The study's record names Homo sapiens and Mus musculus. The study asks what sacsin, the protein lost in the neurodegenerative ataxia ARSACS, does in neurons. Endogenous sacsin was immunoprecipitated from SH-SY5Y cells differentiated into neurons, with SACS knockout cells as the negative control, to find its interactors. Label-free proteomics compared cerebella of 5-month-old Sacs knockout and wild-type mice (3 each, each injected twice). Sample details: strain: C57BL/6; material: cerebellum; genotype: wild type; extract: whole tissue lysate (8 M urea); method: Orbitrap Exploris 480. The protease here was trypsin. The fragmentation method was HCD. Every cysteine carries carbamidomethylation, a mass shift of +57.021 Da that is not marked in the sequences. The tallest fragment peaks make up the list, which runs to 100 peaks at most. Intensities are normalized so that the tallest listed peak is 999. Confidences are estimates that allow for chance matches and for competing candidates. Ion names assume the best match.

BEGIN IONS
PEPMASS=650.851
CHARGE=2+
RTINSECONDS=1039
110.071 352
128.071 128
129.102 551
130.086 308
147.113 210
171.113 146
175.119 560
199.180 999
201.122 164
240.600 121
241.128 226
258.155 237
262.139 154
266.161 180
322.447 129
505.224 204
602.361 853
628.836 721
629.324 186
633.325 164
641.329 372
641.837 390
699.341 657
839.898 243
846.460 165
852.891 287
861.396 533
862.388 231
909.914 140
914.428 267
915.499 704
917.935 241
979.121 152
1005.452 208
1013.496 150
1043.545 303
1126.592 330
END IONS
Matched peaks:
| m/z | ion |
|---|---|
| 175.12 | y1 +R |
| 602.36 | y5 |
| 915.50 | y8 +PTD |
| 1043.55 | y9 +Q |
| 258.16 | b2 +TR |
| 699.34 | b6 |
| 914.43 | b8 +TN |
| 1013.50 | b9 +V |
| 1126.59 | b10 +I |
| 241.13 | b2-NH3 |
| 641.84 | parent-H2O^2+ |
Best candidate: TRQPTDTNVIR (very high)
Calculated mass: 1299.6895 Da
Backbone bonds with an ion: 6 of 10
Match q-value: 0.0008
Neutral mass: 1299.687 Da
Residues whose order the peaks leave open: T1-R2, P4-D6, T7-N8